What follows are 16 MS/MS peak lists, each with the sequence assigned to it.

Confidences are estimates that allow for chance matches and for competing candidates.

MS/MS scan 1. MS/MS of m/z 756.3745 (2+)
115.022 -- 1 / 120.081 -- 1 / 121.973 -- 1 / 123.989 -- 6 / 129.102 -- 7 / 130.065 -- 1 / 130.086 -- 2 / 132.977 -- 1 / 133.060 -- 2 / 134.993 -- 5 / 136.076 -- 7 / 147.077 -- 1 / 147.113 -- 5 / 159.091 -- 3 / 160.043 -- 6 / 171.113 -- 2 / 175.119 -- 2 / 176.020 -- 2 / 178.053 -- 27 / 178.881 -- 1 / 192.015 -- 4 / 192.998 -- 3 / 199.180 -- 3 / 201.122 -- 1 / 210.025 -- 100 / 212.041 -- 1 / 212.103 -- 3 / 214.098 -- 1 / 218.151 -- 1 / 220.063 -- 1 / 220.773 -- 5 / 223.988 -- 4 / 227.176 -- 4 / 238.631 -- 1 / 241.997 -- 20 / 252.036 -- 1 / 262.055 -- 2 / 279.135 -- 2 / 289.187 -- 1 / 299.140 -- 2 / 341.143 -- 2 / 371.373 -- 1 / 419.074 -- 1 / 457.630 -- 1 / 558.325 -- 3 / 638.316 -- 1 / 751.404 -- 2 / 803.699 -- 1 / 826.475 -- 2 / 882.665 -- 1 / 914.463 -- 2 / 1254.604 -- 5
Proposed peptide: LGSPNEYIDYAAAK
Conf.: strong
Alternative assignments: nothing close
Identified fragments:
129.102	y1-H2O
130.086	y1-NH3
136.076	immonium Y
147.113	y1
171.113	b2
201.122	y2-NH3
218.151	y2
289.187	y3
638.316	y6
751.404	y7
914.463	y8
1254.604	y11

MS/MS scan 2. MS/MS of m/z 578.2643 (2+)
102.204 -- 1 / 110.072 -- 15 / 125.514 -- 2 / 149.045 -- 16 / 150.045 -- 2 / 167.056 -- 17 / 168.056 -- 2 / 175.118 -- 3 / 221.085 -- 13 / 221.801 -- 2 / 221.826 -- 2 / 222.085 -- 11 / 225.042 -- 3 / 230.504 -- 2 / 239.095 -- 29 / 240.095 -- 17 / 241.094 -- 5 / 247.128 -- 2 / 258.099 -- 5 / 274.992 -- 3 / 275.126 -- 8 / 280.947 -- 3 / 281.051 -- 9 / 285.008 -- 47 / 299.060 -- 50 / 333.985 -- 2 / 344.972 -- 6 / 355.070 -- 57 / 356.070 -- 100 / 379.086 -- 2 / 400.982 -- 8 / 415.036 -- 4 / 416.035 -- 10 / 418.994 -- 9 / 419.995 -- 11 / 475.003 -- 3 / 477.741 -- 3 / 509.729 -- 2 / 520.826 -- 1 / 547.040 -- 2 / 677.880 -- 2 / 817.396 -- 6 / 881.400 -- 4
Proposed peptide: HHSETELM[+15.9949]R
Conf.: strong
Alternative assignments: nothing close
Identified fragments:
110.072	immonium H
175.118	y1
247.128	a2
275.126	b2
509.729	y8^2+
881.400	y7

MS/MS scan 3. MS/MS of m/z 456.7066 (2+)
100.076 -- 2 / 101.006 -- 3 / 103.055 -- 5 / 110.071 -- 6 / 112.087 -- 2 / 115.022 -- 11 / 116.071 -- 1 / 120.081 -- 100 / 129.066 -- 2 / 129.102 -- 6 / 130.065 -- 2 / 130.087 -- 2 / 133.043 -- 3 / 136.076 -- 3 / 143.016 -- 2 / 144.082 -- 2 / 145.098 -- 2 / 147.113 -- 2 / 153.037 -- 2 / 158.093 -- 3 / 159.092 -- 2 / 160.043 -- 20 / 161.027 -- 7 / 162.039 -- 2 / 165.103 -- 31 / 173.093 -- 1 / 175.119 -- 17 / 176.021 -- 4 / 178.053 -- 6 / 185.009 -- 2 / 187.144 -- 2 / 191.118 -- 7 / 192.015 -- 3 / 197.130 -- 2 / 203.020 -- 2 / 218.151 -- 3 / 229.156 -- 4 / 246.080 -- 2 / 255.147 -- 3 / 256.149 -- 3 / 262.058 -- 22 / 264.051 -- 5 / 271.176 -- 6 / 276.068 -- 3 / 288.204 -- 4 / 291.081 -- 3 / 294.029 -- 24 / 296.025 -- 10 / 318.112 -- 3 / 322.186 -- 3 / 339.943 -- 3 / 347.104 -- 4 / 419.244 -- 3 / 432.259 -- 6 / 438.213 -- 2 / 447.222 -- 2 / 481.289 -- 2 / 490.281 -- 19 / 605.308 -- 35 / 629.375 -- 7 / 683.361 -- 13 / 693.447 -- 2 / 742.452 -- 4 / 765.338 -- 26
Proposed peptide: FC[+57.0215]DAMIR
Conf.: very strong
Alternative assignments: nothing close
Identified fragments:
112.087	immonium R-NH3
120.081	immonium F
133.043	immonium C(cam)
158.093	y1-NH3
175.119	y1
271.176	y2-NH3
276.068	int. C[+57.0215]D
288.204	y2
318.112	int. DAM
347.104	int. C[+57.0215]DA
419.244	y3
490.281	y4
605.308	y5
765.338	y6

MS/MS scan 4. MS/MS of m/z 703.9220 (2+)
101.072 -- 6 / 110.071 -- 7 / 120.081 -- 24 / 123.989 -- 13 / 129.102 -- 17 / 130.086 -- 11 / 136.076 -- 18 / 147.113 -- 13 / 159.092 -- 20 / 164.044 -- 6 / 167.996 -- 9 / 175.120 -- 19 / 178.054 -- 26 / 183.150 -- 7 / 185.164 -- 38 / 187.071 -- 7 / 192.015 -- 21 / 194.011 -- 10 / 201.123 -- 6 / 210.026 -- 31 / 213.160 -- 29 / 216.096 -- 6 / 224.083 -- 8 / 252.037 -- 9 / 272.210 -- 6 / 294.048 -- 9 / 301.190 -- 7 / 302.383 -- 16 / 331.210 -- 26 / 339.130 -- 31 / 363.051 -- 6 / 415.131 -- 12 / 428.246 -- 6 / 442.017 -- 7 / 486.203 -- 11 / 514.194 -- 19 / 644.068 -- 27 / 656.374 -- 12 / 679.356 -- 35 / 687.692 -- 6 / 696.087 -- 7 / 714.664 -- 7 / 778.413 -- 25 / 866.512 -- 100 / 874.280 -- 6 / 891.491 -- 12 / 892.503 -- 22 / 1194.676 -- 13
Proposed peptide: LVASGLPLPLDGVR
Conf.: strong
Alternative assignments: nothing close
Identified fragments:
175.120	y1
185.164	a2
213.160	b2
331.210	y3
656.374	y6
866.512	y8
1194.676	y12

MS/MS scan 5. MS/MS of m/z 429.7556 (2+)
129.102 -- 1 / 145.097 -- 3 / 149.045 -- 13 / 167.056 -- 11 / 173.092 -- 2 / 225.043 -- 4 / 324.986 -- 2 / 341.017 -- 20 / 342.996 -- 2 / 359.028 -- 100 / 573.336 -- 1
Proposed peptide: TALAQQVK
Conf.: strong
Alternative assignments: nothing close
Identified fragments:
129.102	y1-H2O
145.097	a2
173.092	b2
573.336	y5

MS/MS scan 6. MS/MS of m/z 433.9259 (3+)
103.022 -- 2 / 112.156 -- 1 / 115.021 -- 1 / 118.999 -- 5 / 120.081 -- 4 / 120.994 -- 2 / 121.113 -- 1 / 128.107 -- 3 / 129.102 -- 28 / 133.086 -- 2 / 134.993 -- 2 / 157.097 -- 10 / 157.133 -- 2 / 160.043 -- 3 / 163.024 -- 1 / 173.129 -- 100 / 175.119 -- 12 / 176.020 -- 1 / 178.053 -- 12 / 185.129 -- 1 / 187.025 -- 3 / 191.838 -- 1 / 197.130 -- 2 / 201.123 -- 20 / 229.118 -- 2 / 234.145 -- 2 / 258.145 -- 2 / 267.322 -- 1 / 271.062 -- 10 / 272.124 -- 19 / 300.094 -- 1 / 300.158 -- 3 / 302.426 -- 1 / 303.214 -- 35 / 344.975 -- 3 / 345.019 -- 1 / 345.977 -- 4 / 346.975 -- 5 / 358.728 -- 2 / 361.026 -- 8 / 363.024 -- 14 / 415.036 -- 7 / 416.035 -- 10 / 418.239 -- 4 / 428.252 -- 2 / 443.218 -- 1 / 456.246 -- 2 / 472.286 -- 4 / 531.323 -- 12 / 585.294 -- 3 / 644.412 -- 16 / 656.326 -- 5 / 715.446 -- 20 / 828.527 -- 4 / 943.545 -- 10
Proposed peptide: SLGVDLAIIDKR
Conf.: very strong
Alternative assignments: nothing close
Identified fragments:
129.102	int. GV-CO
157.097	int. GV
157.133	int. LA-CO
173.129	a2
175.119	y1
185.129	int. LA
201.123	b2
229.118	int. DL
258.145	b3
272.124	int. GVD
300.158	int. DLA
303.214	y2
418.239	y3
428.252	precursor-NH3^3+
472.286	y8^2+
531.323	y4
644.412	y5
715.446	y6
828.527	y7
943.545	y8

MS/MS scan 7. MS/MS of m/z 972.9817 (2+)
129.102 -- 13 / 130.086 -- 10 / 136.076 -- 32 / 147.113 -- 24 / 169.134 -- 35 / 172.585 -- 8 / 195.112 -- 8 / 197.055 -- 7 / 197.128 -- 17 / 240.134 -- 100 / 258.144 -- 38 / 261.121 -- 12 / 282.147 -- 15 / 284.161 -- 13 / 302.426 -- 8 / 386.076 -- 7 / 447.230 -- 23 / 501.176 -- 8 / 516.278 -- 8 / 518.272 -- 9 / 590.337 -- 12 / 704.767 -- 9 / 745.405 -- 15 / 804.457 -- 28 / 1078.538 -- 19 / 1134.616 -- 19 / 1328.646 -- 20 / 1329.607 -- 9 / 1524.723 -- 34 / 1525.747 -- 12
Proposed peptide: GTVYPVSYTMTNLAGGWK
Conf.: strong
Alternative assignments: nothing close
Identified fragments:
129.102	y1-H2O
130.086	y1-NH3
136.076	immonium Y
147.113	y1
169.134	int. PV-CO
197.128	int. PV
240.134	b3-H2O
258.144	b3
261.121	int. YP
284.161	int. PVS
447.230	y4
518.272	y5
745.405	y7
1078.538	y10
1328.646	y12
1524.723	y14

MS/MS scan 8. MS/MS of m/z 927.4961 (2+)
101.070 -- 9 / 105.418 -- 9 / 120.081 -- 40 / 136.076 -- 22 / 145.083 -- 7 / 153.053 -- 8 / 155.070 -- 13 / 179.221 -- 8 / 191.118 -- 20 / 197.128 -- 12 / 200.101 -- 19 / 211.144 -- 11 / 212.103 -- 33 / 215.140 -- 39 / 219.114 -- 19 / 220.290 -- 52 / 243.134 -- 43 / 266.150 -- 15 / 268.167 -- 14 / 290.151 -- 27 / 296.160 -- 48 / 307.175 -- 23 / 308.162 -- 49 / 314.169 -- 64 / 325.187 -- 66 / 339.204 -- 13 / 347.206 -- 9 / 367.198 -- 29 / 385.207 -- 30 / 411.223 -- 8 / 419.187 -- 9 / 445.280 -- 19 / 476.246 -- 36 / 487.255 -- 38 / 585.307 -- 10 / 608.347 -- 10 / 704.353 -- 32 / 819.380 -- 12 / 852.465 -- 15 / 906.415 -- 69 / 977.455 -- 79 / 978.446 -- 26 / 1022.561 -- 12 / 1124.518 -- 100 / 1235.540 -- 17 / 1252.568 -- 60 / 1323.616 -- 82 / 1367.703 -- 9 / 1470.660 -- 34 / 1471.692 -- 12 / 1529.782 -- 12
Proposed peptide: NPIYSTGVGLLMYGLQK
Conf.: strong
Alternative assignments: nothing close
Identified fragments:
101.070	immonium Q
136.076	immonium Y
212.103	b2
307.175	b3-H2O
308.162	b3-NH3
325.187	b3
445.280	y4
608.347	y5
852.465	y7
1022.561	y9
1529.782	y14

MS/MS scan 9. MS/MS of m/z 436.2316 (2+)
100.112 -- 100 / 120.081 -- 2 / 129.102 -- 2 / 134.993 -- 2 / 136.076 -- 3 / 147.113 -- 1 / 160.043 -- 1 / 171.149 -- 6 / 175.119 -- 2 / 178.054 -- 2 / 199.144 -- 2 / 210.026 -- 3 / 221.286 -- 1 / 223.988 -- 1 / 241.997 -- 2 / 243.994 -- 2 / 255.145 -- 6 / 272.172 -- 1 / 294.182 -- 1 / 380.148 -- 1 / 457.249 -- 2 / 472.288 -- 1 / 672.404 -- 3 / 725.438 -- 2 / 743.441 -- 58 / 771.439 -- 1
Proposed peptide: VVTDYFK
Conf.: strong
Alternative assignments: nothing close
Identified fragments:
120.081	immonium F
129.102	y1-H2O
136.076	immonium Y
147.113	y1
171.149	a2
199.144	b2
294.182	y2
457.249	y3

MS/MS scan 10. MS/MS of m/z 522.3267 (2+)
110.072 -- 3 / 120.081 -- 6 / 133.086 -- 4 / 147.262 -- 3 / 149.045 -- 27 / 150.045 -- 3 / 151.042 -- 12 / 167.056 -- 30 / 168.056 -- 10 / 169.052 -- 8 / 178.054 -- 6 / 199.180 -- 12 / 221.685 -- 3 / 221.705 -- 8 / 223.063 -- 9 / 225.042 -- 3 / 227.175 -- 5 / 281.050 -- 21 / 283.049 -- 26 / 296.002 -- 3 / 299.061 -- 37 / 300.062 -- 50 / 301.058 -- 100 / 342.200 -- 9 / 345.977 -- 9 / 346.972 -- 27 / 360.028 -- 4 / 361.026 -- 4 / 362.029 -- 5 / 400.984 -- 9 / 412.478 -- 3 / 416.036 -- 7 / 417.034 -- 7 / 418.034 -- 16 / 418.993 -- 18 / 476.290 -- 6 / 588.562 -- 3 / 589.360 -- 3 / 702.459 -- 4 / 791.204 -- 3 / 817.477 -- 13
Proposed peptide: LLDLILTSR
Conf.: strong
Alternative assignments: nothing close
Identified fragments:
199.180	a2
227.175	b2
342.200	b3
476.290	y4
589.360	y5
702.459	y6
817.477	y7

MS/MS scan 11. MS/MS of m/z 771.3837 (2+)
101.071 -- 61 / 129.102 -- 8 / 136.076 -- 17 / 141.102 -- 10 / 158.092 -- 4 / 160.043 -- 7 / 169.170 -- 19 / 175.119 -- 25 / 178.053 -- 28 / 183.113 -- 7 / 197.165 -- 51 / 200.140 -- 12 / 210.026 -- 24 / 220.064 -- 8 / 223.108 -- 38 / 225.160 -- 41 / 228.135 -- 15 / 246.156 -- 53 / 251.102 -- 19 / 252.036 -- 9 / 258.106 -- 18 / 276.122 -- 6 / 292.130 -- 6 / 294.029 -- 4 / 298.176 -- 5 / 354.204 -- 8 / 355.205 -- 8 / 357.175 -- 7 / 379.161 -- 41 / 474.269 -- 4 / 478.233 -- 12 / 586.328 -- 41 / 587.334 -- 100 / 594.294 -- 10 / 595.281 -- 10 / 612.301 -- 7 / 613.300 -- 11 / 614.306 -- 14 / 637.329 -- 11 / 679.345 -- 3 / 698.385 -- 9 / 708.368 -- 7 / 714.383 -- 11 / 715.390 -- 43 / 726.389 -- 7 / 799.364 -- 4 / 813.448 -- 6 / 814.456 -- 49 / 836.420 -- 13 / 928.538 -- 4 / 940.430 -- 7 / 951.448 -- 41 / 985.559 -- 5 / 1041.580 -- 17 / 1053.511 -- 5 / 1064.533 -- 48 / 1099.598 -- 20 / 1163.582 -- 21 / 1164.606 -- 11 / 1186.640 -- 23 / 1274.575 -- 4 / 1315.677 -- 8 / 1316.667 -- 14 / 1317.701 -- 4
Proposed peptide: SYQVIDQAYLDAR
Conf.: very strong
Alternative assignments: nothing close
Identified fragments:
101.071	immonium Q
136.076	immonium Y
158.092	y1-NH3
175.119	y1
223.108	a2
246.156	y2
251.102	b2
357.175	int. IDQ
379.161	b3
474.269	y4
478.233	b4
637.329	y5
708.368	y6
836.420	y7
951.448	y8
1064.533	y9
1163.582	b10-H2O

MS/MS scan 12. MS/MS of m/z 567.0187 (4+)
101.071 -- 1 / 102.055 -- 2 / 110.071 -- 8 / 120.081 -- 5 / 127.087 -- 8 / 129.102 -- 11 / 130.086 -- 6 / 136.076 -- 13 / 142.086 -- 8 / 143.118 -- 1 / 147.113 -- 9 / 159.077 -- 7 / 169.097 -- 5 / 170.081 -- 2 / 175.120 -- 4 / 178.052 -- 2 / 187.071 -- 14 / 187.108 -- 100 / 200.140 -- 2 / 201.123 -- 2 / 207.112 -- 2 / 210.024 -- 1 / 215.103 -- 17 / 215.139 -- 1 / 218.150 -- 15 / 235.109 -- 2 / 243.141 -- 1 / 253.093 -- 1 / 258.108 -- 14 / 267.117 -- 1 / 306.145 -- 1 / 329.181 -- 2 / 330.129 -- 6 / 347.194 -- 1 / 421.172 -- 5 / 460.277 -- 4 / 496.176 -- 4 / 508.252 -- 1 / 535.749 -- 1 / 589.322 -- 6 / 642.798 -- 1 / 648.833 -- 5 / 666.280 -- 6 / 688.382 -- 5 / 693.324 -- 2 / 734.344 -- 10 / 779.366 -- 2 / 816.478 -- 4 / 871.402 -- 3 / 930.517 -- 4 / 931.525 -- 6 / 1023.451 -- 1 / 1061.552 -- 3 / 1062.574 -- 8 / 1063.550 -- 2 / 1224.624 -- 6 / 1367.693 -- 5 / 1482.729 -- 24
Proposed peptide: HDNELGLTTDVAQHPEFADR
Conf.: strong
Alternative assignments: nothing close
Identified fragments:
101.071	immonium Q
102.055	immonium E
110.071	immonium H
120.081	immonium F
175.120	y1
253.093	b2
496.176	b4
508.252	y4
535.749	y9^2+
642.798	y11^2+
666.280	b6
693.324	y12^2+
734.344	y6
779.366	b7
871.402	y7

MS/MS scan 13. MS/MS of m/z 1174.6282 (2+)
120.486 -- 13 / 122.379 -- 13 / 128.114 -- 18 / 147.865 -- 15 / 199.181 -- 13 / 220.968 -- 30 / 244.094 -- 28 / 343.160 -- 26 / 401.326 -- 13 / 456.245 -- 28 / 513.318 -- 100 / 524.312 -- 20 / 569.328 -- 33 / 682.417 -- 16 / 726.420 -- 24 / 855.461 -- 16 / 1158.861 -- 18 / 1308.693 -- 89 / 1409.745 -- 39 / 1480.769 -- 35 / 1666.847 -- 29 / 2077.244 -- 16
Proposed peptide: LIDQVLGEATPEQVEGGVPIQR
Conf.: strong
Alternative assignments: nothing close
Identified fragments:
199.181	a2
244.094	int. DQ
343.160	int. DQV
456.245	int. IDQV
513.318	y4
569.328	b5
682.417	b6
726.420	y7
855.461	y8
1308.693	y12
1409.745	y13
1480.769	y14
1666.847	y16

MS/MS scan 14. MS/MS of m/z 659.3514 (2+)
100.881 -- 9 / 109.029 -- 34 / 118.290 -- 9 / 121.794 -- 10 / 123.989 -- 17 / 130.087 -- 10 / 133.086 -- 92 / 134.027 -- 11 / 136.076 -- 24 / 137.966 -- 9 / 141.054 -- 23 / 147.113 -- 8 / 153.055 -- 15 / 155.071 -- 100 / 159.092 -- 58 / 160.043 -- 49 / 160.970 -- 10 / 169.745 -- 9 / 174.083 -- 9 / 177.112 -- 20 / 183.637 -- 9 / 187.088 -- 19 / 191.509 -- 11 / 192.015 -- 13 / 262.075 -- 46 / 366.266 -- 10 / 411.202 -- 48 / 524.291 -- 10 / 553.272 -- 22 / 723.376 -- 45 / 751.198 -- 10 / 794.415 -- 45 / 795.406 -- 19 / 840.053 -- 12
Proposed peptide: [-17.0265]-QIWLAGLGAYSR
Conf.: strong
Alternative assignments: nothing close
Identified fragments:
136.076	immonium Y
159.092	immonium W
411.202	b3
524.291	b4
553.272	y5
723.376	y7
794.415	y8

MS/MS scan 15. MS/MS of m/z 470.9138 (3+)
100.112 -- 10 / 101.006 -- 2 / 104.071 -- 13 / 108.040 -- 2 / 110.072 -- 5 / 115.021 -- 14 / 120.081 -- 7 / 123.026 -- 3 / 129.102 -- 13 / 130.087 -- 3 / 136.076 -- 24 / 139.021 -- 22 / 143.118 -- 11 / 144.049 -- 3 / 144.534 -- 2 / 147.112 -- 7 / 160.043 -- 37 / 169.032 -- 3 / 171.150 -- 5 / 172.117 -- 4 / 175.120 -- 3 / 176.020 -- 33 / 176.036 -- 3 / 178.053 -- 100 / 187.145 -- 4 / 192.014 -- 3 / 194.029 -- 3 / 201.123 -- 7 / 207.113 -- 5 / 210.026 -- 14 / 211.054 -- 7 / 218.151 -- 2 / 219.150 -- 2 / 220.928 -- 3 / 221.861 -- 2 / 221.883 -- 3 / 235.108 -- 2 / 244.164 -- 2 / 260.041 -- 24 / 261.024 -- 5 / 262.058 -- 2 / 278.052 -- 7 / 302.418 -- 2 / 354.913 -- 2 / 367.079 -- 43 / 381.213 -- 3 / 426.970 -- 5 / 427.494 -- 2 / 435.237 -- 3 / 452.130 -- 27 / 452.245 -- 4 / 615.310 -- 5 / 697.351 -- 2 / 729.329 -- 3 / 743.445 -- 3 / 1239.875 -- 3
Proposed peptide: KPELDGGVYAYAK
Conf.: strong
Alternative assignments: nothing close
Identified fragments:
129.102	y1-H2O
130.087	y1-NH3
136.076	immonium Y
147.112	y1
201.123	y2-NH3
218.151	y2
381.213	y3
452.245	y4
615.310	y5
697.351	b7

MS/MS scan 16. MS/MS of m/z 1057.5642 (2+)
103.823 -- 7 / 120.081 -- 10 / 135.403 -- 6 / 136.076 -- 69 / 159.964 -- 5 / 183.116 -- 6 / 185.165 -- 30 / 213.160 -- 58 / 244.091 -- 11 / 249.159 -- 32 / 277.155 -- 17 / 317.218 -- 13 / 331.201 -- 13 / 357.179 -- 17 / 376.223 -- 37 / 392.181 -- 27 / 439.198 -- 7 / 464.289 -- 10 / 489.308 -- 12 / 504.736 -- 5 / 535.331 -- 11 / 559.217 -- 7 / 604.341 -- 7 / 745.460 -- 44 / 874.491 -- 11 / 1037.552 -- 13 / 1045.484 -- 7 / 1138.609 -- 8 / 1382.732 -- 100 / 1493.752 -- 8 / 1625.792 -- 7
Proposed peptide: LVYLDQPFTYEPLAFGLK
Conf.: very strong
Alternative assignments: nothing close
Identified fragments:
120.081	immonium F
136.076	immonium Y
185.165	a2
213.160	b2
244.091	int. DQ
249.159	int. YL-CO
277.155	int. YL
317.218	y3
357.179	int. LDQ
376.223	b3
392.181	int. YLD
464.289	y4
489.308	b4
535.331	y5
604.341	b5
745.460	y7
874.491	y8
1037.552	y9
1138.609	y10
1382.732	y12
1493.752	y13-NH3
1625.792	y14

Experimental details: Protease used: trypsin. Instrument of acquisition: Orbitrap Fusion. Fragment peaks have been charge-reduced to 1+ wherever their charge could be determined.